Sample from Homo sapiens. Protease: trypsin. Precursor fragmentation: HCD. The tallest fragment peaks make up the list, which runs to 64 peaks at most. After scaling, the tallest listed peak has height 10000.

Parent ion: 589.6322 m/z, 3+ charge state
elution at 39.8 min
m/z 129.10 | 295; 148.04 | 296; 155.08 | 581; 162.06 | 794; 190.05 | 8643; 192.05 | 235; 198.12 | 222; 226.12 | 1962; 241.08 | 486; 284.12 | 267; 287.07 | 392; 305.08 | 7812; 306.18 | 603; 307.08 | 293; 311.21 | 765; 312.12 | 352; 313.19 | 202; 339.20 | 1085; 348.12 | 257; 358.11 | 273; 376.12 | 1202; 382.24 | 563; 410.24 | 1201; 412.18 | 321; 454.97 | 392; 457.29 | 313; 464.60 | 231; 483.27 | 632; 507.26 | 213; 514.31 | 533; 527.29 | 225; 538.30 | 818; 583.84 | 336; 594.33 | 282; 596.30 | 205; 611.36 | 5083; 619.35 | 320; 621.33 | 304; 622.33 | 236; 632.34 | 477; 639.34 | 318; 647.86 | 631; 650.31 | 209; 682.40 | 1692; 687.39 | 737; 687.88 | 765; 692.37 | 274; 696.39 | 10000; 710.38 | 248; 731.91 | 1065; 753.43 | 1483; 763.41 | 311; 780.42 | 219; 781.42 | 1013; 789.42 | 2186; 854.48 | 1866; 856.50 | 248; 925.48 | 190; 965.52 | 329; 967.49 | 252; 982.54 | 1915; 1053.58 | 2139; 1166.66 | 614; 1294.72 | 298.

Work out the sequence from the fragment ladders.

Neutral mass 1765.875 Da (precursor m/z 589.6322, 3+).

The y ladder begins at 19.018 (water plus a proton) and is read from the C-terminus:
y? 457.29: +438.27 = unidentified residues
y? 514.31: +57.02 = G
y? 611.36: +97.05 = P
y? 682.40: +71.04 = A
y? 753.43: +71.03 = A
y? 854.48: +101.05 = T
y? 982.54: +128.06 = Q
y? 1053.58: +71.04 = A
y? 1166.66: +113.08 = L/I
y? 1294.72: +128.06 = possibly Q, or A + G
From the end of the y ladder to the whole peptide (MH+): 472.16 = unidentified residues

Starting from a proton (1.007), the b series reads from the N-terminus:
b1 190.05: +189.04 = M(+15.99) with the terminal +42.01
b2 305.08: +115.03 = D
b3 376.12: +71.04 = A

Given the precursor mass, the b ion at 376.12 and the y ion at 1294.72 break bonds that are 97.05 apart: P

Result: (ac)-M(ox)DAP[128.06]LAQTAAPG[438.27], incomplete where a mass is shown. Each L may be isoleucine.

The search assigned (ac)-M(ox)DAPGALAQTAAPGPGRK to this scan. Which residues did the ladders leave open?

- GA: calculated 128.059, observed 128.06
- PGRK: calculated 438.270, observed 438.27
Total: 1765.878 Da calculated, 1765.875 Da from the precursor.

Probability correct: 0.99
What each peak is:
mz,ion
696.39,y15^2
190.05,b1
305.08,b2
611.36,y6
789.42,y17^2
1053.58,y11
226.12,internal APG
982.54,y10
854.48,y9
682.40,y7
753.43,y8
376.12,b3
410.24,internal PGALA
339.20,internal PGAL
731.91,y16^2
538.30,internal PGALAQ
162.06,a1
687.88,y15-NH3^2
687.39,y15-H2O^2
483.27,y10-NH3^2
647.86,y14^2
1166.66,y12
306.18,y6^2
155.08,internal PG
514.31,y5
241.08,b2-CH4SO
287.07,b2-H2O
312.12,b3-CH4SO
583.84,y12^2
965.52,y10-NH3
619.35,y13^2
639.34,y14-NH3^2
457.29,y4
1294.72,y14
129.10,y1-H2O
594.33,y6-NH3
358.11,b3-H2O
284.12,internal DAP
348.12,a3
464.60,y15^3
527.29,y11^2
780.42,y17-H2O^2
650.31,b7-CH4SO
313.19,internal LAQ